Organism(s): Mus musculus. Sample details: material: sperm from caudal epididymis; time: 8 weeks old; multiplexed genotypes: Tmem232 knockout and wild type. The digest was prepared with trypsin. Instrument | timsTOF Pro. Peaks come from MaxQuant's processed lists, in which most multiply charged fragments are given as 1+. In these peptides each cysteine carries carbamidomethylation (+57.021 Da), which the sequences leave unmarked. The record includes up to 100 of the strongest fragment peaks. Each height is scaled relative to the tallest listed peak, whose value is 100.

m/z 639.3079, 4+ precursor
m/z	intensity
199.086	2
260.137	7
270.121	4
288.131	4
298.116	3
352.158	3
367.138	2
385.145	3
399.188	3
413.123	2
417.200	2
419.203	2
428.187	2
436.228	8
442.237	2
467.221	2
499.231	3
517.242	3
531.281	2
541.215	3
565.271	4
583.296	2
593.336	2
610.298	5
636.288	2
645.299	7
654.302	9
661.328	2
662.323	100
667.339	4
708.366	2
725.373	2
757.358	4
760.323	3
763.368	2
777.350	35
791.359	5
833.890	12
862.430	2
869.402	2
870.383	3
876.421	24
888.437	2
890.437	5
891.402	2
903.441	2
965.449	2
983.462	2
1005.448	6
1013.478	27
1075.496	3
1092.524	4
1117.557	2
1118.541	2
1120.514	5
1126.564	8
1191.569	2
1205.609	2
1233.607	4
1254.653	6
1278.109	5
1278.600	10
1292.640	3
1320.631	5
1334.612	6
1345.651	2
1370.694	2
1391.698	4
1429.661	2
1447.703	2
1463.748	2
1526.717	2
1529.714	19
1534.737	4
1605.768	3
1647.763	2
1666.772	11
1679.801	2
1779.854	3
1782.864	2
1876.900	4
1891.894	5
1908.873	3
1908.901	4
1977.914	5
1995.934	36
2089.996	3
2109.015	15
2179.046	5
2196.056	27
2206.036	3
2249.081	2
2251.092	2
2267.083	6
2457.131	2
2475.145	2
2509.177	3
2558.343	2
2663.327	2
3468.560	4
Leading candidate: GT(-18.01)FASLSELHCDKLHVDPENFR
How sure: 80%
Close rivals: other (20%)
Measured neutral mass: 2553.202 Da
Interpreted peaks: y5+ (662.323) | y16+ (1995.934) | y6+ (777.350) | y8+ (1013.478) | y18+ (2196.056) | y7+ (876.421) | y12+ (1529.714) | y17+ (2109.015) | y13++ (833.890) | y13+ (1666.772) | y9+ (1126.564) | y3+ (436.228) | y5-NH3+ (645.299) | a3+ (260.137) | y19+ (2267.083) | y10+ (1254.653) | y14++ (890.437) | y16-H2O+ (1977.914) | b8-H2O+ (757.358) | b3-H2O+ (270.121) | y4+ (565.271) | b3+ (288.131) | y15+ (1908.901) | internal-CDKL (517.242) | y14+ (1779.854) | internal-HCDK (541.215) | y6-NH3+ (760.323) | internal-HVD (352.158) | b5-H2O+ (428.187) | y19-H2O+ (2249.081) | b9+ (888.437) | internal-SLSE (417.200) | internal-SELH (467.221) | internal-HCD (413.123) | y3-NH3+ (419.203)